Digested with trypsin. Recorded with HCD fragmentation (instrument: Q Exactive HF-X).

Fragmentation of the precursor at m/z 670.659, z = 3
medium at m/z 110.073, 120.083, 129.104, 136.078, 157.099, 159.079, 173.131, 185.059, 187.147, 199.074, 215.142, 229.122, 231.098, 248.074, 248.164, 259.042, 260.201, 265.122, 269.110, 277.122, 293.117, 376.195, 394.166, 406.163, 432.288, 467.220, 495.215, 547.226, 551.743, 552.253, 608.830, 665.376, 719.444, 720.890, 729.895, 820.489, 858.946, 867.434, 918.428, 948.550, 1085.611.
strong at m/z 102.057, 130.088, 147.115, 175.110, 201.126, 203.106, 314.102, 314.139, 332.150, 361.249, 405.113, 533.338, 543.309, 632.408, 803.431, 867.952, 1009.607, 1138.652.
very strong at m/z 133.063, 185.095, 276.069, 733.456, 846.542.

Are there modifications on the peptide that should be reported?
Yes. Modification list: carbamidomethylation on C2.

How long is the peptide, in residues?
Peptide length = 17 residues.

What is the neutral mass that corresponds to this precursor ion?
2008.955 Da, the result of (m/z minus 1.00728) times 3.

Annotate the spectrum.
y1 +K = 147.115 | y2 +L = 260.201 | y3 +T = 361.249 | y7 = 719.444 | y8 +T = 820.489 | y9 +Q = 948.550 | y10 +H = 1085.611 | y10++ = 543.309 | y11++ +M = 608.830 | y12++ +I = 665.376 | y13++ +E = 729.895 | y14++ +F = 803.431 | y15++ +E = 867.952 | b2 +DC(cam) = 276.069 | b3 +E = 405.113 | y1-H2O = 129.104 | y1-NH3 = 130.088 | y13-H2O++ = 720.890 | y15-H2O++ = 858.946 | a2 = 248.074 | int EFE = 406.163 | imm(E) = 102.057 | imm(H) = 110.073 | imm(F) = 120.083

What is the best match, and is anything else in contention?
DC(cam)EFEIMHQTASTVTLK
Confidence in the match: firm, 98%
Also possible: nothing close
Probable co-eluting peptide: TTEYLTVTALTK, 2+, precursor 670.88. Ions: b2 = 203.106 | y2 = 248.164 | b3 = 332.150 | y4 = 432.288 | b4 = 495.215 | y5 = 533.338 | y6 = 632.408 | y7 = 733.456 | y8 = 846.542 | y9 = 1009.607 | y10 = 1138.652